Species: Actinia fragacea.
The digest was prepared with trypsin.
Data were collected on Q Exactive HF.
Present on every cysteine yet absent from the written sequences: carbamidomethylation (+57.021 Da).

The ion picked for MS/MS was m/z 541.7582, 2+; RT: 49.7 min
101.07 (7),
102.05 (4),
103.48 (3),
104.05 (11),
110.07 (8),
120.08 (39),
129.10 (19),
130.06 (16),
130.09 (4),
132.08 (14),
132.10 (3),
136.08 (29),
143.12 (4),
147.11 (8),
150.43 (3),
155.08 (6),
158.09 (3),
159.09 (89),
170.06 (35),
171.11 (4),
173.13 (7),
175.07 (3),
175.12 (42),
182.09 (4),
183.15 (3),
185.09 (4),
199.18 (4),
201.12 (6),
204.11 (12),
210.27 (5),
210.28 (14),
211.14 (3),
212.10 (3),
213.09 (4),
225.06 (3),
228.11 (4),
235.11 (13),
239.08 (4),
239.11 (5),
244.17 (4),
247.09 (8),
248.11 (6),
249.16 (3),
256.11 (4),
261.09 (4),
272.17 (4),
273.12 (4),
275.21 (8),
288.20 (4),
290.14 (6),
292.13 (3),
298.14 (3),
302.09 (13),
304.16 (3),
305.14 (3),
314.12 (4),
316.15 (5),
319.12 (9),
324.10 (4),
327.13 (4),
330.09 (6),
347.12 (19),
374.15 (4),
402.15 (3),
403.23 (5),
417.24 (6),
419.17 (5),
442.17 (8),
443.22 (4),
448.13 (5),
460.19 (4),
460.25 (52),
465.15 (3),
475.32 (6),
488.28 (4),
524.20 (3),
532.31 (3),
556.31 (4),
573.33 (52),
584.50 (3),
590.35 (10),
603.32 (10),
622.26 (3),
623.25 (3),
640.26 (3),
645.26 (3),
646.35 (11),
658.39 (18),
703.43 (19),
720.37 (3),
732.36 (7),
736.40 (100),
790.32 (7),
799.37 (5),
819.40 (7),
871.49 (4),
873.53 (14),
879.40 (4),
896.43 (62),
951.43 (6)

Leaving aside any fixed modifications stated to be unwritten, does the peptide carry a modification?
No reportable modification.

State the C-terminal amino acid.
R (arginine).

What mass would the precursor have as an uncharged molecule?
1081.502 Da, where the mass equals 2 times (m/z − 1.00728).

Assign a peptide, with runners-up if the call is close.
WCYLGLDR (prob. 99%)

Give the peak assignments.
- 736.40: y(6)
- 159.09: imm(W)
- 896.43: y(7)
- 573.33: y(5)
- 460.25: y(4)
- 175.12: y(1)
- 136.08: imm(Y)
- 347.12: b(2)
- 319.12: a(2)
- 290.14: y(2)
- 403.23: y(3)
- 273.12: y(2)-NH3
- 171.11: int. LG
- 556.31: y(5)-NH3
- 143.12: int. LG-CO
- 443.22: y(4)-NH3
- 324.10: int. CY
- 879.40: y(7)-NH3
- 158.09: y(1)-NH3

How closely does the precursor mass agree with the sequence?
Calculated m/z: 541.7580; error: +0.3 ppm.

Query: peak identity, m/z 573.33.
m/z 573.33 represents y(5), namely the last 5 residues (LGLDR), charge 1+.